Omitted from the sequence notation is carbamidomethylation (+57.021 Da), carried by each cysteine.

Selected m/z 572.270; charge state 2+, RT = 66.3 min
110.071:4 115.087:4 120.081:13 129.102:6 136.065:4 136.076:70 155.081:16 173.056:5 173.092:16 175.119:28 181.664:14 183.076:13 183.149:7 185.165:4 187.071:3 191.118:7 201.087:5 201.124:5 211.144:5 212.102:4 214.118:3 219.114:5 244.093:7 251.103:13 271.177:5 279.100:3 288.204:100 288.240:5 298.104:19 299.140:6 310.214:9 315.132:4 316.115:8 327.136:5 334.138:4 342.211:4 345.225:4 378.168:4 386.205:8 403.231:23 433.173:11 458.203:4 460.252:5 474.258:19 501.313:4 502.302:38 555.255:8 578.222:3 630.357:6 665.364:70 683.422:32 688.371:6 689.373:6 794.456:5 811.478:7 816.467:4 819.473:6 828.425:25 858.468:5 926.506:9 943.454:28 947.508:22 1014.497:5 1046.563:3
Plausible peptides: {"EADYYVDLR": 0.99}
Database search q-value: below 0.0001; Protein match: Orotate phosphoribosyltransferase (pyrE, P9WHK9); Position in protein: 30-38; Protein's organism: Mycobacterium tuberculosis; Neutral mass: 1142.525 Da; Order not fixed by the main ion series: none
Matched peaks: 136.076 Imm-Y; 173.092 a2; 175.119 y1; 183.076 b2-H2O; 187.071 int. AD; 201.087 b2; 251.103 int. DY-CO; 271.177 y2-NH3; 279.100 int. DY; 288.204 y2; 298.104 b3-H2O; 299.140 int. YY-CO; 316.115 b3; 327.136 int. YY; 378.168 int. YVD; 386.205 y3-NH3; 403.231 y3; 502.302 y4; 665.364 y5; 828.425 y6; 943.454 y7; 1014.497 y8
Likely co-fragmented peptide: AAAADIEAIAAR (2+), giving 214.118 b3; 501.313 y5; 630.357 y6; 858.468 y8

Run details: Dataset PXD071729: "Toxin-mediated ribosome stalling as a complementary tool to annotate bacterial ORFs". The origin of the sample is Mycobacterium tuberculosis H37Rv. Enzyme: trypsin. MS instrument: Orbitrap Eclipse.